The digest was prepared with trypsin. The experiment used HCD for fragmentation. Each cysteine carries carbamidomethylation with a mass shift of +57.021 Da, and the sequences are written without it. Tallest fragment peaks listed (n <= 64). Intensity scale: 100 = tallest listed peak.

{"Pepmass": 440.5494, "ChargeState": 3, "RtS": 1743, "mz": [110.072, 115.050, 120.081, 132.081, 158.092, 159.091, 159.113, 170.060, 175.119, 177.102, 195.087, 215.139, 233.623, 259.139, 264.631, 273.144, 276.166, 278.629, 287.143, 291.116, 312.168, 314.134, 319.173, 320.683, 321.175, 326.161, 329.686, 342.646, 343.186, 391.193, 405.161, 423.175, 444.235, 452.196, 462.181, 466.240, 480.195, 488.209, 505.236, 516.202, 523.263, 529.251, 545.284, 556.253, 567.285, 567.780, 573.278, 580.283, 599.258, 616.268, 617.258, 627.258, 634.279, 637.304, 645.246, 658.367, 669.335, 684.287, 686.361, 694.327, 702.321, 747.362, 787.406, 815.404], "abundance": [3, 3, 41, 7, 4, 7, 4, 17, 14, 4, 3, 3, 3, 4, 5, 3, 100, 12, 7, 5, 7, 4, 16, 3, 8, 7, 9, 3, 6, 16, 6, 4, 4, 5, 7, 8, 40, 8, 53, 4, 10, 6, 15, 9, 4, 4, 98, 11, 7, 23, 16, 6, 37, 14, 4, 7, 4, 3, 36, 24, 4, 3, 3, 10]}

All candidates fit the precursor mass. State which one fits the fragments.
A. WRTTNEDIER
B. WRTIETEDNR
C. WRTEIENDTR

C, which is WRTEIENDTR.

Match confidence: 0.99
Marked peaks: {"158.092": "y(1)-17", "159.091": "immonium W", "175.119": "y(1)", "259.139": "y(2)-17", "276.166": "y(2)", "278.629": "b(4)-17(2+)", "287.143": "b(4)(2+)", "326.161": "b(2)-17", "343.186": "b(2)", "391.193": "y(3)", "444.235": "b(3)", "488.209": "y(4)-17", "505.236": "y(4)", "545.284": "a(4)", "556.253": "b(4)-17", "567.285": "y(9)(2+)", "573.278": "b(4)", "616.268": "y(5)-18", "617.258": "y(5)-17", "634.279": "y(5)", "658.367": "a(5)", "669.335": "b(5)-17", "686.361": "b(5)", "747.362": "y(6)", "787.406": "a(6)", "815.404": "b(6)"}